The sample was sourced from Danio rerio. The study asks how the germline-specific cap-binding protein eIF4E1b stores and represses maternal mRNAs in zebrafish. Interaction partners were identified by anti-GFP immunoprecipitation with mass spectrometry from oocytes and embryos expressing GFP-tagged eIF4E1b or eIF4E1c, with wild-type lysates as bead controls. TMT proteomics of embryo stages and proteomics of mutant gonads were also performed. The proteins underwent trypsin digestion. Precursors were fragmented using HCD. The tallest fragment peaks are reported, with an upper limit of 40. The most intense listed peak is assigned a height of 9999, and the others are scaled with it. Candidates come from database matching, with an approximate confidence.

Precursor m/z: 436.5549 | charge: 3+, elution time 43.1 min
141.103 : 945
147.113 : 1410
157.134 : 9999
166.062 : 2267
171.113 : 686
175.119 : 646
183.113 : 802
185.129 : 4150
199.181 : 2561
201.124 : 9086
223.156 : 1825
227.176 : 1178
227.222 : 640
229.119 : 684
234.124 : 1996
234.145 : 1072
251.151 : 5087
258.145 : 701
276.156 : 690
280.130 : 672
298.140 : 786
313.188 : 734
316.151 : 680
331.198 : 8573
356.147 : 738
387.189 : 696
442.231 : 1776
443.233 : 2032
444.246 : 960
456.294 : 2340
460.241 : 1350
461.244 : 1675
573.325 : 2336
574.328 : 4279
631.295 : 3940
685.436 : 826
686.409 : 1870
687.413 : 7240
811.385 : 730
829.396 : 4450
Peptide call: DLLHPTPEEEK
Estimated confidence: 99%
Mods: none; Molecular formula: C57H90N14O21; Explained intensity: 25%; Bond coverage: 5 of 10; From protein: 40S ribosomal protein S27 (rps27.2, Q6PBT1); Protein positions: 6-16; Neutral mass: 1306.643 Da; Order not fixed by the main ion series: D1-L2, L3-H4, P5-T6, P7-E9
Peak annotations:
y1 147.113
y2 276.156
y5 631.295
y5²⁺ 316.151
y7 829.396
b2 229.119
y2-H2O 258.145
y3-H2O 387.189
y7-H2O 811.385
a2 201.124
internal-PEE 356.147
Looks chimeric with: ALIIEPSK [z=2] - b2 185.129, y2 234.145, y3 331.198, y4 460.241, y5 573.325, y6 686.409